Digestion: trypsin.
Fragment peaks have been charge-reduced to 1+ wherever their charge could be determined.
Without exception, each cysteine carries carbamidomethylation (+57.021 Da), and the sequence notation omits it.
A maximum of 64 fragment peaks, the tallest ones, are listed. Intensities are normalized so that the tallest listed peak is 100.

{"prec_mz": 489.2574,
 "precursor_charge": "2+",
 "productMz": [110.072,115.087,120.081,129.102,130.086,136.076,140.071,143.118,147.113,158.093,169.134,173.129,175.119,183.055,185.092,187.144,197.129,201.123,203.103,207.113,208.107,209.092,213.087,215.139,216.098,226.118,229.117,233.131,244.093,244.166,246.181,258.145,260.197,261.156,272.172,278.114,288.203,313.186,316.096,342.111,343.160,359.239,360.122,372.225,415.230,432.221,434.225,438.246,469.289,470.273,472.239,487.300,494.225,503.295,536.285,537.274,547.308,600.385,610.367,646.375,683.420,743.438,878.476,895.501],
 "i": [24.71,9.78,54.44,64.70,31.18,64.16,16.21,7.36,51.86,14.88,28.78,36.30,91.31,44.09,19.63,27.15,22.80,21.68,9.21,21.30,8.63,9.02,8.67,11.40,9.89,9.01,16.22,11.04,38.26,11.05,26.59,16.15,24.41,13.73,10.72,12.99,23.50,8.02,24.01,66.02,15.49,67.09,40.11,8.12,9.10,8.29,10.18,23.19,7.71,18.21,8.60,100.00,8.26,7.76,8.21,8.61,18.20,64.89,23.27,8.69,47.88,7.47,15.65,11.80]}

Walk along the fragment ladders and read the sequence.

The uncharged mass of the precursor at m/z 489.2574 (2+) is 976.500 Da.

Take water plus a proton (19.018) as the start and read the y series from the C-terminus:
y1 175.119: +156.101 = R
y2 288.203: +113.084 = L/I
y3 359.239: +71.036 = A
y4 487.300: +128.061 = Q
y5 600.385: +113.085 = L/I
The last y ion falls 377.12 short of MH+, which corresponds to residues not identified by this step

Partial sequence: [377.12 Da]LQALR. L = Leu or Ile.

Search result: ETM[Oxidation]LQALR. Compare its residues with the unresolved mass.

ETM[Oxidation] accounts for the 377.12 gap (calc. 377.126).
The whole peptide comes to 976.501 Da, against 976.500 measured.

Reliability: 99%
Peak labels: 158.093 y1-NH3+ | 175.119 y1+ | 203.103 a2+ | 213.087 b2-H2O+ | 288.203 y2+ | 313.186 int(LQA) | 359.239 y3+ | 360.122 b3-H2O+ | 469.289 y4-H2O+ | 470.273 y4-NH3+ | 487.300 y4+ | 600.385 y5+ | 683.420 y6-CH4SO+